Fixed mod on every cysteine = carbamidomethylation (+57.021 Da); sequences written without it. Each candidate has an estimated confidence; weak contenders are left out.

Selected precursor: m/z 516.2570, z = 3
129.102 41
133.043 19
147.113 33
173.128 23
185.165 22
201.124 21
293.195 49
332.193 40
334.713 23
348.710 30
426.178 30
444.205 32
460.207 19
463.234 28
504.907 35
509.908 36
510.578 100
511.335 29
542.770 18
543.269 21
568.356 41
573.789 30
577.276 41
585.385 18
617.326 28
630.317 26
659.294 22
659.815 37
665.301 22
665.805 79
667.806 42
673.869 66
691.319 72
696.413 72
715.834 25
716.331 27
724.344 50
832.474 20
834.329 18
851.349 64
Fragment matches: y1 = 147.113, y3 = 332.193, y4 = 463.234, y5 = 577.276, y6 = 691.319, y7 = 851.349, y7²⁺ = 426.178, y12²⁺ = 667.806, y13²⁺ = 724.344, b5 = 511.335, b6 = 568.356, b7 = 696.413, b7²⁺ = 348.710, b10²⁺ = 542.770, y1-H2O = 129.102, y7-NH3 = 834.329, y12-NH3²⁺ = 659.294, y13-NH3²⁺ = 715.834, a2 = 185.165, precursor-NH3³⁺ = 510.578, imm C(cam) = 133.043, b10²⁺ M+1 = 543.269, y13-NH3²⁺ M+1 = 716.331
Call: VLRAAGQCNNMGQK, almost certain
Chemical formula: C61H107N23O20S2
Calculated monoisotopic mass: 1545.7504 Da
Mass error: -0.8 ppm
Explained intensity: 61%

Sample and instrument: Experimental condition: run type: standard. How were the ions fragmented? By HCD. Source: synthetic peptides.